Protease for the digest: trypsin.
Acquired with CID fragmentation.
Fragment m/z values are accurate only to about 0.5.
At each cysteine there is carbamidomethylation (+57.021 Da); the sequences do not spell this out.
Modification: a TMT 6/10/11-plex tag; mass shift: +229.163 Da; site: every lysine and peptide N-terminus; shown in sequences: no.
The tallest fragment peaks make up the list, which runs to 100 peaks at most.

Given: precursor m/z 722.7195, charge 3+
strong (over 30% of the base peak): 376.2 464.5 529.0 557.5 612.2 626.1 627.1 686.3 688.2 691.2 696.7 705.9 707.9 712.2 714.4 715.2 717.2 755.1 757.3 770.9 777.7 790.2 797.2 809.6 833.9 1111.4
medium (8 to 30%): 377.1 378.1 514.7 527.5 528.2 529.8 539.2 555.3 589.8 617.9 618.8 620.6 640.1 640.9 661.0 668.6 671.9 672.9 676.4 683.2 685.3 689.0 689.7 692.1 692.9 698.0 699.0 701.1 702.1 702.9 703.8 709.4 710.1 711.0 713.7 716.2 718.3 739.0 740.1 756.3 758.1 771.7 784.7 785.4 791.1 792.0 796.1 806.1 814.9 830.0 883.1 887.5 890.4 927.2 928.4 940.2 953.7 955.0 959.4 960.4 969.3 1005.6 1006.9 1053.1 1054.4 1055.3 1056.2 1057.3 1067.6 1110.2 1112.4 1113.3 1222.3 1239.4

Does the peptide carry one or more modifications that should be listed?
No, none to report.

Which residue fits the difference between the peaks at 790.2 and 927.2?
Gap 137.0: histidine (H), residue mass 137.1.

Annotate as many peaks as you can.
376.2 = y1, 539.2 = y2, 626.1 = y3, 796.1 = y5, 1239.4 = y9, 691.2 = b4, 790.2 = b5, 927.2 = b6, 529.0 = b7++, 557.5 = b8++, 686.3 = b10++, 714.4 = b11++, 770.9 = b12++, 377.1 = y1 isotope, 627.1 = y3 isotope, 692.1 = b4 isotope

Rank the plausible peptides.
{"SFLNVHEGPCGISYK": "high, 99%"}

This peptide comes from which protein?
Xaa-Pro aminopeptidase 1 (Xpnpep1, Q6P1B1), residues 493 to 507.

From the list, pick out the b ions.
b4, b5, b6, b7, b8, b10, b11 and b12.

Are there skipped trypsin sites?
None present.